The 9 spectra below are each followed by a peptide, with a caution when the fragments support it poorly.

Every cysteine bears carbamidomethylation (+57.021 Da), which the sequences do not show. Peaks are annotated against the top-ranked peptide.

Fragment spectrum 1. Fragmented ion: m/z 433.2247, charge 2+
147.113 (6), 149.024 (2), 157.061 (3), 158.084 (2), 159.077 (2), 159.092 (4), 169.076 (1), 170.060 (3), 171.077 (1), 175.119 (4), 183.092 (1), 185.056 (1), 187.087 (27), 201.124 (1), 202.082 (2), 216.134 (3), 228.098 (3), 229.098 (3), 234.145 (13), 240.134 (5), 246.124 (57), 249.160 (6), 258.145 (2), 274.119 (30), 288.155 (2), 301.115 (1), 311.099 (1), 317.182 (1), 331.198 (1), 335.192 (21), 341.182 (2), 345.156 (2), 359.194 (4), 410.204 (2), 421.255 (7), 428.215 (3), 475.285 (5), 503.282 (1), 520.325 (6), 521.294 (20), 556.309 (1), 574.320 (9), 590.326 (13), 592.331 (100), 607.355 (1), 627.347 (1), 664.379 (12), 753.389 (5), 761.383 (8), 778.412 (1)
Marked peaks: y1 +K = 147.113; y2 +S = 234.145; y3 +T = 335.192; y5 +SV = 521.294; y6 +A = 592.331; y7 +W = 778.412; b2 +SW = 274.119; b3 +A = 345.156; y2-H2O = 216.134; y3-H2O = 317.182; y5-H2O = 503.282; y6-H2O = 574.320; y6-NH3^2 = 288.155; y7-NH3 = 761.383; a2 = 246.124; internal AS = 159.077; internal VT = 201.124; internal ASV-H2O = 240.134; internal ASV = 258.145; internal ASVT = 359.194; imm W = 159.092
Proposed peptide: SWASVTSK, probability 0.99
Modifications: none
Formula: C38H60N10O13
Explained intensity: 71%
Cleavages seen: 6 of 7
Observed mass: 864.435 Da

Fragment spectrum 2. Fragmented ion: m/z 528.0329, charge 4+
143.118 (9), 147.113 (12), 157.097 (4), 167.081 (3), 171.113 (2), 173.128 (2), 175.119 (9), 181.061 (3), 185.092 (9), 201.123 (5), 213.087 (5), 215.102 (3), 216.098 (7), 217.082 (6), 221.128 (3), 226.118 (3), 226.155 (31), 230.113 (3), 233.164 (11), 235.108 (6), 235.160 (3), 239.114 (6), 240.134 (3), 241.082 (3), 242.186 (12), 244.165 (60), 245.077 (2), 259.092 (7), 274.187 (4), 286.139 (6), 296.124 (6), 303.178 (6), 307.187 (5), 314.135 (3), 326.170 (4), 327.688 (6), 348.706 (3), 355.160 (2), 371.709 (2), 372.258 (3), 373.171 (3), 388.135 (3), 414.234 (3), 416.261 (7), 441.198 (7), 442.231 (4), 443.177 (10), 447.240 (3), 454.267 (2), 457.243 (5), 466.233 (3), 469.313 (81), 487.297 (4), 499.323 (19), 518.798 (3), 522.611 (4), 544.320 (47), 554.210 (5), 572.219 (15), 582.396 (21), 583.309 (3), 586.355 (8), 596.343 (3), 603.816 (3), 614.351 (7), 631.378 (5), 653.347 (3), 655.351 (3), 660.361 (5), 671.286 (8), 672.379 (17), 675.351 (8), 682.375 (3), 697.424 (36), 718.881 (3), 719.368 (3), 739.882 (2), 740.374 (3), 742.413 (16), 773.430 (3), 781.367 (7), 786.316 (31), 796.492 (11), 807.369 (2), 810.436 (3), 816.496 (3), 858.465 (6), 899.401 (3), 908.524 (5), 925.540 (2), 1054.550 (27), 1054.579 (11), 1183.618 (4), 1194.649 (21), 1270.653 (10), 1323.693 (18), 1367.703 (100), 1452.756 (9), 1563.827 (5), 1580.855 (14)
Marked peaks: y1 +K = 147.113; y2 +P = 244.165; y3 +K = 372.258; y4 +P = 469.313; y4^2 = 235.160; y5 +I = 582.396; y6 +D = 697.424; y7 +V = 796.492; y8 +E = 925.540; y9 +E = 1054.579; y10 +E = 1183.618; y11 +S = 1270.653; y12 +P = 1367.703; b2 +LK = 242.186; b4 +N(deam)G = 414.234; b6 +LS = 614.351; b7 +Q = 742.413; b7^2 = 371.709; y2-H2O = 226.155; y8-H2O^2 = 454.267; y10-H2O^2 = 583.309; y12-H2O^2 = 675.351; b6-H2O = 596.343; a6 = 586.355; internal GL-CO = 143.118; internal PS-CO = 157.097; internal PS-H2O = 167.081; internal GL = 171.113; internal LS-CO = 173.128; internal PS = 185.092; internal LS = 201.123; internal VD = 215.102; internal SQ = 216.098; internal SE = 217.082; internal QP = 226.118; internal EE-H2O = 241.082; internal EE = 259.092; internal N(deam)GL = 286.139; internal PSE-H2O = 296.124; internal PSE = 314.135; internal DIP = 326.170; internal N(deam)GLS = 373.171; internal EEE = 388.135; internal PSEE = 443.177; internal PSEEE = 572.219; internal PSEEEV = 671.286
Proposed peptide: LKN(deam)GLSQPSEEEVDIPKPK, probability 0.95
Modifications: deamidation on N3
Formula: C92H153N23O33
Explained intensity: 59%
Cleavages seen: 15 of 18
Observed mass: 2108.102 Da

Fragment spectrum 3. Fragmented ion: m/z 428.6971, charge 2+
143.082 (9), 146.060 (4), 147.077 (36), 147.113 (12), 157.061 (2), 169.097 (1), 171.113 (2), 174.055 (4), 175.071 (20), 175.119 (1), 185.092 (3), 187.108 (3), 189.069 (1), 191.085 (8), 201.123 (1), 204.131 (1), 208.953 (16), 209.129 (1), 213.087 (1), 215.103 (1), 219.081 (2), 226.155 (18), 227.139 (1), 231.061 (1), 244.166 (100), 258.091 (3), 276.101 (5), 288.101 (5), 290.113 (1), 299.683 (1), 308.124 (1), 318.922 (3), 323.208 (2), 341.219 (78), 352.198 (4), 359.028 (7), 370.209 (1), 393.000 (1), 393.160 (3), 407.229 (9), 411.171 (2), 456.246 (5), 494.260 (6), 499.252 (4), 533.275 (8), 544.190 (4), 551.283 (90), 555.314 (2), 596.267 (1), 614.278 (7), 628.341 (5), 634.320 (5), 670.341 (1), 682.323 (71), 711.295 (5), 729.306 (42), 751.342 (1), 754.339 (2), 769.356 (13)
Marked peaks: y1 +K = 147.113; y2 +P = 244.166; y3 +Y = 407.229; y4 +S = 494.260; y5 +G = 551.283; y6 +M = 682.323; y7 +S = 769.356; b2 +SS = 175.071; y2-H2O = 226.155; y2-NH3 = 227.139; y5-H2O = 533.275; y7-H2O = 751.342; b2-H2O = 157.061; b3-H2O = 288.101; a2 = 147.077; internal MG = 189.069; internal SM-CO = 191.085; internal SM = 219.081; internal SMG-H2O = 258.091; internal SMG = 276.101; internal GSY-H2O = 290.113; internal GSY = 308.124
Proposed peptide: SSMGSYPK, probability 0.99
Modifications: none
Formula: C36H57N9O13S
Explained intensity: 64%
Cleavages seen: 7 of 7
Observed mass: 855.380 Da

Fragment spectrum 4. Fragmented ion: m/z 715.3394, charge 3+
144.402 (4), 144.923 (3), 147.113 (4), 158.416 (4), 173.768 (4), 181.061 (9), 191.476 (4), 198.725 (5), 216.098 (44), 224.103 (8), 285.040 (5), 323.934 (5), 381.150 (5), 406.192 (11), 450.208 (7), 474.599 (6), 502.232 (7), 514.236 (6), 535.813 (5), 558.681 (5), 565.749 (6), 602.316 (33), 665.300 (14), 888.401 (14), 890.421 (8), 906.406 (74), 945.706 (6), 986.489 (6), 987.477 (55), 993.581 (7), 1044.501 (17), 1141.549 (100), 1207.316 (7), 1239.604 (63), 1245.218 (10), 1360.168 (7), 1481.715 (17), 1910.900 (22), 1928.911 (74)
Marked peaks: y1 +K = 147.113; y4 +SN(deam)G = 406.192; y6 +PV = 602.316; y9 +SSN = 890.421; y10 +P = 987.477; y11 +G = 1044.501; y12 +P = 1141.549; y20 = 1928.911; b2 +SQ = 216.098; b6 = 665.300; b9 +PSG = 906.406; b10^2 +P = 502.232; y11-NH3^2 = 514.236; y20-H2O = 1910.900; b9-H2O = 888.401; internal PNHT = 450.208
Proposed peptide: SQPNHTPSGPPGPSSNPVSN(deam)GK, probability 0.85
Modifications: deamidation on N20
Formula: C89H138N28O34
Explained intensity: 71%
Cleavages seen: 10 of 21
Observed mass: 2142.996 Da

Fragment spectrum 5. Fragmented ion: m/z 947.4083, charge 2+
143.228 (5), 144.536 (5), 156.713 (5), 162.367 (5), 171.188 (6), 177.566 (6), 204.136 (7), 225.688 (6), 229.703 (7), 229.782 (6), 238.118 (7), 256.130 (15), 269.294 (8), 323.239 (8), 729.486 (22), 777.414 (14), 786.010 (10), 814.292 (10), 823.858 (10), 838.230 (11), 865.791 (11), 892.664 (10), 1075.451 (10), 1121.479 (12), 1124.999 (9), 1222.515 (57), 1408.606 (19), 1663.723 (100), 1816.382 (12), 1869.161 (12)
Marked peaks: y2 +GK = 204.136; y11 = 1121.479; y12 +T = 1222.515; y13 +W = 1408.606; y16 +PSA = 1663.723; y16-NH3^2 = 823.858; internal PSA-H2O = 238.118; internal PSA = 256.130
Proposed peptide: TEPSAWTQDTGDTNAN(deam)GK, probability 0.70; or TEPSAWTQDTGDTN(deam)ANGK, probability 0.10; or TEPSAWTQ(deam)DTGDTNANGK, probability 0.10
Same sequence; the site is what is uncertain.
Observed mass: 1892.802 Da

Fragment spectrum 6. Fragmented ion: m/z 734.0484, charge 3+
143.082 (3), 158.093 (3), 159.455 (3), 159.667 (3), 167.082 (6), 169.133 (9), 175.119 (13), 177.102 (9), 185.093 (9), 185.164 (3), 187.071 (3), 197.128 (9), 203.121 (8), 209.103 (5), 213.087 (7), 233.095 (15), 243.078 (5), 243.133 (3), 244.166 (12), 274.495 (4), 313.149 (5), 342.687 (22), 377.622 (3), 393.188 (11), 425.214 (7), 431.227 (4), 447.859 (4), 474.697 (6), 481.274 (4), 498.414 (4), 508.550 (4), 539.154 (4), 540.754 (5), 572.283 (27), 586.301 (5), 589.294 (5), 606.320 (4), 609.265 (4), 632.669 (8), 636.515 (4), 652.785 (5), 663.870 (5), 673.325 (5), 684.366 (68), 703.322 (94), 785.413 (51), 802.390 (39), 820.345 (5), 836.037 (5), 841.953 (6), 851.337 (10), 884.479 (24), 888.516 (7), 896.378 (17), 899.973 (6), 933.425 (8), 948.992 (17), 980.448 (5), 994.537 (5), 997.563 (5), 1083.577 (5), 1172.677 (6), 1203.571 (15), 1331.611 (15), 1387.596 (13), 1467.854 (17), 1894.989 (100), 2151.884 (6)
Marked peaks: y2 +PK = 244.166; y6 = 684.366; y6^2 = 342.687; y7 +T = 785.413; y8 +V = 884.479; y9 +I = 997.563; y15^2 = 841.953; y17 +PD = 1894.989; b2 +AA = 143.082; b8 = 896.378; b11 +PPL = 1203.571; internal PSQ = 313.149
Proposed peptide: AAYPDLENPPLIVTPSQQPK, carrying a sodium ion in place of a proton (+21.982 Da) at an undetermined site, probability 0.40
Observed mass: 2199.123 Da

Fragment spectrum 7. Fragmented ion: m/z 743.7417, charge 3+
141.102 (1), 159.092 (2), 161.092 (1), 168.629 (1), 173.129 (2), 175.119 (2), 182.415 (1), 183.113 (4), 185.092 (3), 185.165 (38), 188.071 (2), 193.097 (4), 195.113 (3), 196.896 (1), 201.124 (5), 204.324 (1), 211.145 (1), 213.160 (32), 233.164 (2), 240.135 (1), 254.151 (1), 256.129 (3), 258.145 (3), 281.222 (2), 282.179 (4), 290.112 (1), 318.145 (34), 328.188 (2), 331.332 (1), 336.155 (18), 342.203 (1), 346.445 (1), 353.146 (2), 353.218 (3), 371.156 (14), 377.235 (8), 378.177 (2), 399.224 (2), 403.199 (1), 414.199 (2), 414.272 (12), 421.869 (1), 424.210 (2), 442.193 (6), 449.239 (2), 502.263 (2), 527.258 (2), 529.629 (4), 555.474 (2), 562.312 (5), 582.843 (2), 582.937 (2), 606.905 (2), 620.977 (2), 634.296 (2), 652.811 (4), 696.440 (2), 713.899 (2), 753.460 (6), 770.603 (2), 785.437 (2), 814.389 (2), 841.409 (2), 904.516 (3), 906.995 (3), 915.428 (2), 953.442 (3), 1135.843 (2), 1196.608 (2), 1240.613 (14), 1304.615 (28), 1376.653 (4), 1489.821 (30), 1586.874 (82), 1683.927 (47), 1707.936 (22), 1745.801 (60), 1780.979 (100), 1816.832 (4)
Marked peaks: y4 = 414.272; y7 +PGK = 696.440; y8 +G = 753.460; y8^2 = 377.235; y13^2 = 582.843; y16 +PPM = 1489.821; y17 +P = 1586.874; y18 +P = 1683.927; y19 +P = 1780.979; b3 +TSF = 336.155; b4 +L = 449.239; b3-H2O = 318.145; a2 = 161.092; internal PP = 195.113; internal LP = 211.145; internal SGL-H2O = 240.135; internal SGL = 258.145
Proposed peptide: TSFLPPPPPMPGSGLGPGKPGLK, probability 0.90
Modifications: none
Formula: C104H165N25O27S
Explained intensity: 51%
Cleavages seen: 9 of 22
Observed mass: 2228.203 Da

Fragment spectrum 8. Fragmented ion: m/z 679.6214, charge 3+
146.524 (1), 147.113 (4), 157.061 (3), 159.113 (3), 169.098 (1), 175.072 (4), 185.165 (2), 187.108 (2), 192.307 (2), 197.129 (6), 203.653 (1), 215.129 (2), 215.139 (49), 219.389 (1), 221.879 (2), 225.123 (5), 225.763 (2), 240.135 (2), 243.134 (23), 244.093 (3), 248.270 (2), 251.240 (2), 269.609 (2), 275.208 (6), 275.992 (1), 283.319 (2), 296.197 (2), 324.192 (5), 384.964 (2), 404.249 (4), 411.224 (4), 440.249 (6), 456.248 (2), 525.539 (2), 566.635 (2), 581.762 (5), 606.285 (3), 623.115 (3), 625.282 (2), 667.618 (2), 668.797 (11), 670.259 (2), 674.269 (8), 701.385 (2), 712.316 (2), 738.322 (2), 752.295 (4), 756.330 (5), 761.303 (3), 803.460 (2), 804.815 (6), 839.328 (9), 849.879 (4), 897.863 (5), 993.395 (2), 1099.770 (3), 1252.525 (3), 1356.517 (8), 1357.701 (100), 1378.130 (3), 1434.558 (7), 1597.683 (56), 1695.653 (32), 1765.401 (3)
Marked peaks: y1 +K = 147.113; y2 +K = 275.208; y3 +E = 404.249; y12^2 = 674.269; y13 +S = 1434.558; y14^2 +S = 761.303; y15^2 +S = 804.815; y16 +S = 1695.653; y17^2 +V = 897.863; b2 +EL = 243.134; y6-H3PO4 = 701.385; y11-H3PO4^2 = 581.762; y12-H3PO4^2 = 625.282; y13-H3PO4^2 = 668.797; y14-H3PO4^2 = 712.316; y14-H2O^2 = 752.295; y16-H3PO4 = 1597.683; y16-H2O^2 = 839.328; b2-H2O = 225.123; b3-H2O = 324.192; b4-H2O = 411.224; a2 = 215.139; internal SS-H2O = 157.061; internal VS-CO = 159.113; internal VS-H2O = 169.098; internal SS = 175.072; internal VS = 187.108
Proposed peptide: ELVSSSSSGSDSDS(ph)EVEKK, probability 0.40; or ELVSSSSSGS(ph)DSDSEVEKK, probability 0.30; or ELVSSSSSGSDS(ph)DSEVEKK, probability 0.20; or ELVSSSSS(ph)GSDSDSEVEKK, probability 0.05
Same sequence; the site is what is uncertain.
Observed mass: 2035.842 Da

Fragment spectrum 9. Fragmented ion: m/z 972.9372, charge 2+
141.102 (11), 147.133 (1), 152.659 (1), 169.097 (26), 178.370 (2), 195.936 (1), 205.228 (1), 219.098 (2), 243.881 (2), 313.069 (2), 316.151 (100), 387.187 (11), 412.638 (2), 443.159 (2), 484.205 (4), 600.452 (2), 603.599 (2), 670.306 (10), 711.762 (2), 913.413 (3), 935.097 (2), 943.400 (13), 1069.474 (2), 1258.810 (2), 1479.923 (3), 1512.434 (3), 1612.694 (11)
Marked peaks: -
Proposed peptide: no reliable match
Observed mass: 1943.860 Da

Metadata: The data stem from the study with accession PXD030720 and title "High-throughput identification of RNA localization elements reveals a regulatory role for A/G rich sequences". Species: Mus musculus. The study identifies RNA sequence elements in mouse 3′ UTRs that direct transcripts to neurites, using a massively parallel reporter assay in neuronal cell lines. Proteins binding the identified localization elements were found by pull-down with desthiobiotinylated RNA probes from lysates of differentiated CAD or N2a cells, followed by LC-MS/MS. Protease used: trypsin. Data acquired on Q Exactive HF. Fragment peaks have been charge-reduced to 1+ wherever their charge could be determined.